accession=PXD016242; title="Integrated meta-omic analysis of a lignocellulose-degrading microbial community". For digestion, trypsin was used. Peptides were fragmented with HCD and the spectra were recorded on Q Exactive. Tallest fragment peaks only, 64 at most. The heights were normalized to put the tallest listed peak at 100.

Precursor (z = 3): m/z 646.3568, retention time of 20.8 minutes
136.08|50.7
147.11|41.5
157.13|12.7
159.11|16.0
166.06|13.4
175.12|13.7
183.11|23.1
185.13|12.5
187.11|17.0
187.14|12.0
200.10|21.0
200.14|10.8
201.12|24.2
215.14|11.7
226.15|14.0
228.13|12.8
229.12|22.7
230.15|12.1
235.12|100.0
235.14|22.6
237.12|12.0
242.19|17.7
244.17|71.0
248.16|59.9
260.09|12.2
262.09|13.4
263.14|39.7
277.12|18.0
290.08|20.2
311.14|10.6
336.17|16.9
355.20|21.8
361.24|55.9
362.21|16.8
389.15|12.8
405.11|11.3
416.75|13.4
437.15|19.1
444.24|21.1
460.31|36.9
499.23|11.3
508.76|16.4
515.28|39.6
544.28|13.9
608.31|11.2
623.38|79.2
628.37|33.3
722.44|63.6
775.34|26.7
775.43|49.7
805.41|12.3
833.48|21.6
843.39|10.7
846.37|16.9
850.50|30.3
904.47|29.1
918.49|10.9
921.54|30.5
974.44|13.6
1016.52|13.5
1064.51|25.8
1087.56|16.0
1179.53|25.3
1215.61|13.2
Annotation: 147.11 (y1 +K), 248.16 (y2 +T), 361.24 (y3 +L), 460.31 (y4 +V), 623.38 (y5 +Y), 722.44 (y6 +V), 850.50 (y7 +Q), 921.54 (y8 +A), 242.19 (b2 +IK), 444.24 (b7++), 1016.52 (b8 +E), 508.76 (b8++), 1087.56 (b9 +A), 544.28 (b9++), 1215.61 (b10 +Q), 608.31 (b10++), 230.15 (y2-H2O), 833.48 (y7-NH3), 416.75 (y7-H2O++), 336.17 (internal PHT), 362.21 (internal VYV), 499.23 (internal PHTY), 775.34 (internal PHTYFE), 136.08 (immonium Y)
Matches:
#1 IKPHTYFEAQVYVLTK | near certain
Modified residues: none; Precursor error: +1.4 ppm; Share of listed intensity explained: 44%; Cleavages seen: 10 of 15; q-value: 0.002; Taxon: Acetivibrio thermocellus; Measured neutral mass: 1936.049 Da; Specificity: one end was not made by the enzyme